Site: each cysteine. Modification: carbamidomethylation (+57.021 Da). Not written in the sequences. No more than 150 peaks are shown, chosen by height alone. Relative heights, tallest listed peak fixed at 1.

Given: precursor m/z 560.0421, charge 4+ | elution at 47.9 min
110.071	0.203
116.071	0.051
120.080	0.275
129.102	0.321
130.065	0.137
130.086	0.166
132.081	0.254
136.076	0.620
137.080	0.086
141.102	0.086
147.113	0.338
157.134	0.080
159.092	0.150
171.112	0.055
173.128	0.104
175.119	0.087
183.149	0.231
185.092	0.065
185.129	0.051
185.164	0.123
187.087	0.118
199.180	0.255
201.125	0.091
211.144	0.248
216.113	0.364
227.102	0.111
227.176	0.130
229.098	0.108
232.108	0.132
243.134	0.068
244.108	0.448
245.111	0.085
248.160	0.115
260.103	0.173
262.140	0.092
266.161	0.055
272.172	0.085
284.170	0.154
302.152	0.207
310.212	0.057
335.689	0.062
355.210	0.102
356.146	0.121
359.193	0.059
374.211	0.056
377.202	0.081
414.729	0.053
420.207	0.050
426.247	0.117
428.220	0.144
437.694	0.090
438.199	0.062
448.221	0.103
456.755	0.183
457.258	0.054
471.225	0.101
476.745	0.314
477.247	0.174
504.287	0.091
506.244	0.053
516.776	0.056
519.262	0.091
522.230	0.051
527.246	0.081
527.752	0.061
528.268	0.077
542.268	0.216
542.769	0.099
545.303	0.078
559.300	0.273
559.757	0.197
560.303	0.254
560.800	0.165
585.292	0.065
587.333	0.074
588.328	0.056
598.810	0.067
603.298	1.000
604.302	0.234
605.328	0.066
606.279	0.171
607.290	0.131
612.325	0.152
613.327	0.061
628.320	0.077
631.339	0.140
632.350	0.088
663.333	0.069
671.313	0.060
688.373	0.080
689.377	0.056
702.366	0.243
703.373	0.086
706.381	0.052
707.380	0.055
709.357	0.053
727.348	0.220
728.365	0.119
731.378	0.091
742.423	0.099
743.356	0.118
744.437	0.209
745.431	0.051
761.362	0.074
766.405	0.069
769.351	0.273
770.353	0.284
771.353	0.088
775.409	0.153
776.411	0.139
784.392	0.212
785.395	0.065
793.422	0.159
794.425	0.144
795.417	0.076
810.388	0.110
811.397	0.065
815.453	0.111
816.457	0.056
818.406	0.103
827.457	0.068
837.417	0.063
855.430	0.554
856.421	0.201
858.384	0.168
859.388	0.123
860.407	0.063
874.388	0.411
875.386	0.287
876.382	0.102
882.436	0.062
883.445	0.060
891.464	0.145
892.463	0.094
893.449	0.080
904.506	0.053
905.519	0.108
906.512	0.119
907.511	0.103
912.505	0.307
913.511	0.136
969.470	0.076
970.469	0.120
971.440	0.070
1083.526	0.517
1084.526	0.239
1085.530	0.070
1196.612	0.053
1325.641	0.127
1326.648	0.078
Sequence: LAARQEDAPMIEPLVPEETK
Estimated probability: 0.99
Modified residues: none
Molecular formula: C97H161N25O33S
Bonds covered: 14 of 19
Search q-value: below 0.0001
Stretches of unproven order: L1-A2, A3-D7
Peak labels: 603.298 (y5), 855.430 (b8), 1083.526 (b10), 147.113 (y1), 129.102 (y1-H2O), 476.745 (b9++), 912.505 (y8), 702.366 (y6), 1084.526 (b10 iso1), 604.302 (y5 iso1), 542.268 (b10++), 784.392 (b7), 302.152 (y5++), 456.755 (y8++), 477.247 (b9++ iso1), 130.086 (y1-NH3), 428.220 (b8++), 913.511 (y8 iso1), 1325.641 (b12), 356.146 (int(PEE)), 248.160 (y2), 815.453 (y7), 471.225 (int(PMIE)), 542.769 (b10++ iso1), 703.373 (y6 iso1), 377.202 (y3), 157.134 (a2), 1326.648 (b12 iso1), 1085.530 (b10 iso2), 663.333 (b12++), 598.810 (b11++), 585.292 (y5-H2O), 785.395 (b7 iso1), 837.417 (b8-H2O), 359.193 (y3-H2O), 310.212 (int(PLV)), 816.457 (y7 iso1), 457.258 (y8++ iso1), 1196.612 (b11), 506.244 (y4), 185.129 (b2), 116.071 (y2-NH3++)
Probably co-isolated: GWM(ox)DWAAHK, 2+, precursor 559.25. Ions: 244.108 (b2), 284.170 (y2), 355.210 (y3), 426.247 (y4), 612.325 (y5), 727.348 (y6), 874.388 (y7)

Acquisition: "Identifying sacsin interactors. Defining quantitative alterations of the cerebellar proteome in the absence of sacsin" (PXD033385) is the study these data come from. Organisms in this study: Homo sapiens and Mus musculus. Sample details: strain: C57BL/6; material: cerebellum; genotype: wild type; extract: whole tissue lysate (8 M urea); method: Orbitrap Exploris 480. Protease used: trypsin. Fragmentation technique: HCD.